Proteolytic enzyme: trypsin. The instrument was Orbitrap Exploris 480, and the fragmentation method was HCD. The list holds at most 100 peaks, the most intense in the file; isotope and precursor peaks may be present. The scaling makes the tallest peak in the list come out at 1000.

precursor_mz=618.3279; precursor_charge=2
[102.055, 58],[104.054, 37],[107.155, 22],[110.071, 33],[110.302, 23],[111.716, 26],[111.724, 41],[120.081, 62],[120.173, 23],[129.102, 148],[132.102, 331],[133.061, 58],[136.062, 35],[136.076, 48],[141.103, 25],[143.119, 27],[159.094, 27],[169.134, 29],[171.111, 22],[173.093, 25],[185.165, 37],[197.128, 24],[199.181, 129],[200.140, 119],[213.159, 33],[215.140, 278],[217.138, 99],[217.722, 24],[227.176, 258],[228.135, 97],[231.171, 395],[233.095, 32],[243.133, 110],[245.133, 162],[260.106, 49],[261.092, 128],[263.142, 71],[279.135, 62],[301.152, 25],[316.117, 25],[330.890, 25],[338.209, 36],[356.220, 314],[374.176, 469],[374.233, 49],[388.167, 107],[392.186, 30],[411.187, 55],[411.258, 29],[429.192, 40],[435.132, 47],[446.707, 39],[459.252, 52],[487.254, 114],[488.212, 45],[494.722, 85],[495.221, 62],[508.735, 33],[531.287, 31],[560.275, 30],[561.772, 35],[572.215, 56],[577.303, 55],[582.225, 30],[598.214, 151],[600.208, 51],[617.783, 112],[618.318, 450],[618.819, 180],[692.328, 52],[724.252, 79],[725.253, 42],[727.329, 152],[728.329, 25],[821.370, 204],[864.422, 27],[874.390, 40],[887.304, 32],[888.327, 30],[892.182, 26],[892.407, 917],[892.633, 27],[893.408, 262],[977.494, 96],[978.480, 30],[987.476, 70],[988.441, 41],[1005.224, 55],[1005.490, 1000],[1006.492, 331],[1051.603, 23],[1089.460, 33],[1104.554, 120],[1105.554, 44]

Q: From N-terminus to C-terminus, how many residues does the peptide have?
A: 11 amino acid residues.

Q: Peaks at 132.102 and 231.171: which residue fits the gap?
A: The separation is 99.069, consistent with valine (V) at residue mass 99.068.

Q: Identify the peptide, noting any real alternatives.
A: KGDYIDEAIVL
How sure: confident

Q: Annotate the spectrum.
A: [(102.055, "E immonium"), (132.102, "y1"), (136.076, "Y immonium"), (213.159, "y2-18"), (231.171, "y2"), (301.152, "b3"), (316.117, "int(DEA)"), (392.186, "int(DYI)"), (411.187, "b7(2+)"), (446.707, "b8(2+)"), (560.275, "b5-17"), (577.303, "b5"), (692.328, "b6"), (821.370, "b7"), (874.390, "b8-18"), (892.407, "b8"), (893.408, "b8 M+1"), (977.494, "a9"), (987.476, "b9-18"), (1005.490, "b9"), (1006.492, "b9 M+1"), (1104.554, "b10"), (1105.554, "b10 M+1")]

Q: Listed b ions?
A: b3, b5, b6, b7, b8, b9 and b10.